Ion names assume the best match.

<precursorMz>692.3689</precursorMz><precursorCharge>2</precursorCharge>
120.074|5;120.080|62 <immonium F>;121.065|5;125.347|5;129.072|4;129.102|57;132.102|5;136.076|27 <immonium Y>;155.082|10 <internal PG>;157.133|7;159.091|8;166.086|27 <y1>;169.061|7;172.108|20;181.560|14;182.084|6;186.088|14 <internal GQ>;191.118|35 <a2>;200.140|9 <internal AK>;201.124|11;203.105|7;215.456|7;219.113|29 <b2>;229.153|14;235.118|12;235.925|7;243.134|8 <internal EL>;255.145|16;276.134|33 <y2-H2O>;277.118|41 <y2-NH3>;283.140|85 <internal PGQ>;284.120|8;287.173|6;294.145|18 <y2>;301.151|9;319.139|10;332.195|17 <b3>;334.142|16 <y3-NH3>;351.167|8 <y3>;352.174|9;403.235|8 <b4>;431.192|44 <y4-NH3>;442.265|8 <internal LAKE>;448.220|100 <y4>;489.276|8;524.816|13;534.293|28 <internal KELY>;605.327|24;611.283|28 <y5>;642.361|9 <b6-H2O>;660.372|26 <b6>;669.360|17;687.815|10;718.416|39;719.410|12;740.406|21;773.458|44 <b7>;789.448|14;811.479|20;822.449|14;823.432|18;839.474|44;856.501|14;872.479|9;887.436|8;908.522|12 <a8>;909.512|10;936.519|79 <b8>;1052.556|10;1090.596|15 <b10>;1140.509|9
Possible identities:
1. FALAKELYPGQF [very high, 99%]
Modifications: none | Explained intensity: 59% | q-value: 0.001 | Protein: NAD-dependent protein deacetylase sirtuin-2 (SIRT2, Q8IXJ6) | Organism: Homo sapiens | Measured neutral mass: 1382.723 Da

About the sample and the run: Taxon: Homo sapiens. The enzyme used for digestion was chymotrypsin. Run on Orbitrap Eclipse, fragmented with HCD.